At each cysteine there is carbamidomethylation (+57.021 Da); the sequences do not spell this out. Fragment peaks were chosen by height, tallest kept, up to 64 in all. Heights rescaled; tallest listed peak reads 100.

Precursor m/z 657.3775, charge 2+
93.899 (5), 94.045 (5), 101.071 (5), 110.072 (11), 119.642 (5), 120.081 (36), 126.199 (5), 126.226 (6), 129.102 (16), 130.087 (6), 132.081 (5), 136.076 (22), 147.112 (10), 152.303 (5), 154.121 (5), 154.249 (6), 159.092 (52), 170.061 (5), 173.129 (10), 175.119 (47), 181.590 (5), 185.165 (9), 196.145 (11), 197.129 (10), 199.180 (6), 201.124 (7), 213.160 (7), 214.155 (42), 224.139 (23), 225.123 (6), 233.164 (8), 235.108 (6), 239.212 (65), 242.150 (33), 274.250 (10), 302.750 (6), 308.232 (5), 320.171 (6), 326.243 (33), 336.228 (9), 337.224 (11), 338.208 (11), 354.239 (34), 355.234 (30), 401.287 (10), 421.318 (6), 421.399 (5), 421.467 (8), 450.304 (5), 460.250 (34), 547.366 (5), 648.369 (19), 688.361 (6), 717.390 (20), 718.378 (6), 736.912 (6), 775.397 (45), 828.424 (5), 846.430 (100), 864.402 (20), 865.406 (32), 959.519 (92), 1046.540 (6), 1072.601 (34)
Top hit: QLLLASIDGLDR - 0.99
Mods: none | Elemental formula: C57H100N16O19 | Bond coverage: 7 of 11 | Neutral mass: 1312.740 Da
Ions assigned:
101.071: a1
173.129: internal SI-CO
175.119: y1
201.124: internal SI
214.155: a2
224.139: b2-H2O
225.123: b2-NH3
242.150: b2
337.224: b3-H2O
338.208: b3-NH3
355.234: b3
450.304: b4-H2O
460.250: y4
648.369: p-H2O++
688.361: y6
775.397: y7
828.424: y8-H2O
846.430: y8
959.519: y9
1072.601: y10

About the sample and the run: The sample analysed here came from Drosophila melanogaster. The sample: material: flight muscle. Protein digestion was performed with trypsin. Instrument = Q Exactive HF; fragmentation = HCD.